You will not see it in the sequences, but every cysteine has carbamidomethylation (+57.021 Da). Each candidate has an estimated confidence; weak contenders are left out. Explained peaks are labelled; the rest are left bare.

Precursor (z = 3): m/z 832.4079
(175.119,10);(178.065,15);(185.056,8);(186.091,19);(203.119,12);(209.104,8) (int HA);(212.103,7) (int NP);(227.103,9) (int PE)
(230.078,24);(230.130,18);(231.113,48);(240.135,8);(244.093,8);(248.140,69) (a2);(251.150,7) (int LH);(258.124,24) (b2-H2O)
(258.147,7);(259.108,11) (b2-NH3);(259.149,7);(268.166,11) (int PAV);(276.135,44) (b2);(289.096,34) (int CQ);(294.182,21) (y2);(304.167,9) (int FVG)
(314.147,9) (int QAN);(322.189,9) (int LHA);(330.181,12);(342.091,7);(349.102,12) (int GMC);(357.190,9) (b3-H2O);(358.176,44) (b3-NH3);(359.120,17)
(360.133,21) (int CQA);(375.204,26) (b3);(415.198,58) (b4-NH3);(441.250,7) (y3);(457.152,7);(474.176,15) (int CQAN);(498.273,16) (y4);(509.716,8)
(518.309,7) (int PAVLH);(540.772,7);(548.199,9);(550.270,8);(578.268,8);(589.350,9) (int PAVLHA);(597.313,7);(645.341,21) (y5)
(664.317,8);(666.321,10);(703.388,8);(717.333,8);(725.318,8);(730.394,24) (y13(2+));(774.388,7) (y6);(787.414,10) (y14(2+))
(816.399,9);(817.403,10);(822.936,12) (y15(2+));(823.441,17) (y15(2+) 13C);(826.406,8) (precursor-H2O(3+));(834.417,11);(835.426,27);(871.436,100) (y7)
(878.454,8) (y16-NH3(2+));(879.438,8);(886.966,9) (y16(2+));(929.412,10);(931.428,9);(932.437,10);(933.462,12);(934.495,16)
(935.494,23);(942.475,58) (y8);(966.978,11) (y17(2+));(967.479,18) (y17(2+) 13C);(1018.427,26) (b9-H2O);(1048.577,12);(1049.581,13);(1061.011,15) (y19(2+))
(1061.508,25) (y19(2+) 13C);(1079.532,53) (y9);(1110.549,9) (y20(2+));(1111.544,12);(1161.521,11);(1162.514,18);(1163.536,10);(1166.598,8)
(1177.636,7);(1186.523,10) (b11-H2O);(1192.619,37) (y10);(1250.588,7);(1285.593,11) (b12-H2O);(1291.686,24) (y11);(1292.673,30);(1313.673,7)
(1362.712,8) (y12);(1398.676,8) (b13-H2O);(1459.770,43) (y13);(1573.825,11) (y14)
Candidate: QFVGMCQANPAVLHAPEFGFFK
Confidence: 0.99
Runners-up: n/a
PTMs: only the fixed ones; Elemental formula: C116H167N29O29S2; Backbone bonds with an ion: 18 of 21; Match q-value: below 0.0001; Precursor neutral mass: 2494.202 Da
Probably mixed in: DNEFMTADNYETEDVEEFHR [z=3] - y1 = 175.119, b2 = 230.078, b3 = 359.120, y5 = 717.333, y6 = 816.399, y7 = 931.428, y9 = 1161.521

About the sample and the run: Protease used: trypsin. For these spectra the fragmentation method was HCD.